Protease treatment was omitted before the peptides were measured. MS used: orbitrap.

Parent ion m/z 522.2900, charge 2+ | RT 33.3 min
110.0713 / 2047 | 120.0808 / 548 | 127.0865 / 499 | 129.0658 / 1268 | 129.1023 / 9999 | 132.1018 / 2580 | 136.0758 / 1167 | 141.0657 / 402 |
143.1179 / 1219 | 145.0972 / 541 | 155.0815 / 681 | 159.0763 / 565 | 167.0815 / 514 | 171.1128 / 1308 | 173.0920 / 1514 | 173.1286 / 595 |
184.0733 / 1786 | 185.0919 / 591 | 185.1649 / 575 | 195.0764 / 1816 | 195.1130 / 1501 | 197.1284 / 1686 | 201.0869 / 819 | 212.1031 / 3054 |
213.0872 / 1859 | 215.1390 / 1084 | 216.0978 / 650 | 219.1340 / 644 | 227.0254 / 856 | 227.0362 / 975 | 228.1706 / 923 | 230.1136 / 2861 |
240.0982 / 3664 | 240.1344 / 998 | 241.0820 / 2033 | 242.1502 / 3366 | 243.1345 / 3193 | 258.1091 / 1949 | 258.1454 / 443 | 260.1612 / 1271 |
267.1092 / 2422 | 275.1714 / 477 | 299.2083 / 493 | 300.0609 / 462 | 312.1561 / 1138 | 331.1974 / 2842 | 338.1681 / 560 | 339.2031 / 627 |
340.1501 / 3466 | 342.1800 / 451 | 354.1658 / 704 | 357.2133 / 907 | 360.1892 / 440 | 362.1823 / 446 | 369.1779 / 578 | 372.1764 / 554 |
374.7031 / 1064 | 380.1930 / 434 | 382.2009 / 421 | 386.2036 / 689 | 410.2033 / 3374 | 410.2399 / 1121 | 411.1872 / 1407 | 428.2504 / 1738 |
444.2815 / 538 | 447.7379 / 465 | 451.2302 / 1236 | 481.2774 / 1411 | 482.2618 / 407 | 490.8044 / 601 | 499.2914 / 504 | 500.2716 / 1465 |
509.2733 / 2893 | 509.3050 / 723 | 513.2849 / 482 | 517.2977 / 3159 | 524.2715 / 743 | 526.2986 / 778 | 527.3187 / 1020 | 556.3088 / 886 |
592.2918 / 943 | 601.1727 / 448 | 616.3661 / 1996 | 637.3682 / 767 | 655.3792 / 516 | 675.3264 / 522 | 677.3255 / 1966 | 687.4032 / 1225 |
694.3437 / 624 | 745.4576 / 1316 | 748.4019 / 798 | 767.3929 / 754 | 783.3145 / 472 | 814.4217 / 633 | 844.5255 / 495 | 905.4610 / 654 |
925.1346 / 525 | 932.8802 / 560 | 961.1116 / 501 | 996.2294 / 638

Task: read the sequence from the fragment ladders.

For precursor m/z 522.2900 and charge 2+: neutral mass 1042.565 Da.

y ladder, read from the C-terminal end, beginning with water plus a proton (19.018):
y1 132.1018: +113.0840 = L/I
y2 260.1612: +128.0594 = Q
y4 517.2977: +257.1365 = a gap consistent with E + K, or R + T
y5 616.3661: +99.0684 = V
y6 687.4032: +71.0371 = A
Delta (MH+ - last y): 356.17 = a gap of unknown composition

b series from the N-terminal end, starting value H+ (1.007):
b2 258.1091: +257.1018 = a gap consistent with A + W, or E + Q
b? 655.3792: +397.2701 = a gap of unknown composition
Spacing between the final b ion and MH+ minus water: 370.18 = a gap of unknown composition

From b 258.1091, y 687.4032 and the neutral mass: 99.07 = V
From b 655.3792, y 517.2977 and the neutral mass: 128.10 = K
From b 655.3792, y 260.1612 and the neutral mass: 129.04 = E

The steps fix [257.1018 Da]VAVKEQL, where a mass stands for residues that they leave open. I and L are not distinguished.

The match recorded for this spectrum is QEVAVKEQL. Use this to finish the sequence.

QE accounts for the 257.1018 gap (calc. 257.101).
Total: 1042.566 Da calculated, 1042.565 Da from the precursor.

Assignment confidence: high
Peak labels: y1 at 132.10 | a2 at 230.11 | b2-H2O at 240.10 | b2-NH3 at 241.08 | y2-H2O at 242.15 | y2-NH3 at 243.13 | b2 at 258.11 | y2 at 260.16 | AVK internal at 299.21 | VKE-H2O internal at 339.20 | b3-NH3 at 340.15 | VKE internal at 357.21 | y3-NH3 at 372.18 | KEQ internal at 386.20 | b4-H2O at 410.20 | b4-NH3 at 411.19 | AVKE internal at 428.25 | b8-H2O 2+ at 447.74 | y4-H2O at 499.29 | y4-NH3 at 500.27 | b5-H2O at 509.27 | precursor-H2O 2+ at 513.28 | y4 at 517.30 | y5 at 616.37 | b6-H2O at 637.37 | b6 at 655.38 | y6 at 687.40 | b7-NH3 at 767.39